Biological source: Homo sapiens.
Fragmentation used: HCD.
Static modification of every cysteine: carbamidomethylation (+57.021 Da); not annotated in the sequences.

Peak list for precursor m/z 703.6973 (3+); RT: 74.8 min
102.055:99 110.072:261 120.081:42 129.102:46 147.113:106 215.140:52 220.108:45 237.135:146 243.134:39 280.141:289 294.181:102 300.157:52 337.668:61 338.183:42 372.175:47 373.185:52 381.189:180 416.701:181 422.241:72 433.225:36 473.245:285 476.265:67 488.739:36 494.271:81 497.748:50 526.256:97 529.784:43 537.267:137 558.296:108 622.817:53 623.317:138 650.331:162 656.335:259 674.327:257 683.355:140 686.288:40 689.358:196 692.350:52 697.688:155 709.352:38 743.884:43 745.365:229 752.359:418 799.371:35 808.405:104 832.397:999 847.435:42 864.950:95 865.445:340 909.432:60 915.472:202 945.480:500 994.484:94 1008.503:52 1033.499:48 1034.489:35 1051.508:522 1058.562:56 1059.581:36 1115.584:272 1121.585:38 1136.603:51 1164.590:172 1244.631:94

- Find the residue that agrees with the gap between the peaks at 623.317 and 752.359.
  A difference of 129.042 is observed; it matches glutamate (E), residue mass 129.043.

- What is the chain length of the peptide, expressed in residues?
  It contains 18 residues.

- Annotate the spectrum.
  147.113 y1+ +K
294.181 y2+ +F
422.241 y3+ +Q
537.267 y4+ +D
674.327 y5+ +H
337.668 y5++
745.365 y6+ +A
373.185 y6++
832.397 y7+ +S
416.701 y7++
945.480 y8+ +I
473.245 y8++
1058.562 y9+ +L
529.784 y9++
1115.584 y10+ +G
558.296 y10++
1244.631 y11+ +E
622.817 y11++
743.884 y13++ +EI
808.405 y14++ +E
864.950 y15++ +I
915.472 y16++ +T
656.335 y17+++ +H
280.141 b2+ +(carb)-VH
381.189 b3+ +T
494.271 b4+ +I
623.317 b5+ +E
752.359 b6+ +E
865.445 b7+ +I
433.225 b7++
994.484 b8+ +E
497.748 b8++
1051.508 b9+ +G
526.256 b9++
1164.590 b10+ +L
129.102 y1-H2O+
476.265 b4-H2O+
847.435 b7-H2O+
488.739 b8-H2O++
1033.499 b9-H2O+
1136.603 a10+
697.688 precursor-H2O+++
215.140 int(TI)
243.134 int(IE)
300.157 int(IEG)
372.175 int(IEE)
102.055 E immonium
110.072 H immonium
120.081 F immonium

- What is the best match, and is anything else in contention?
  (carb)-VHTIEEIEGLISAHDQFK (prob. 99%)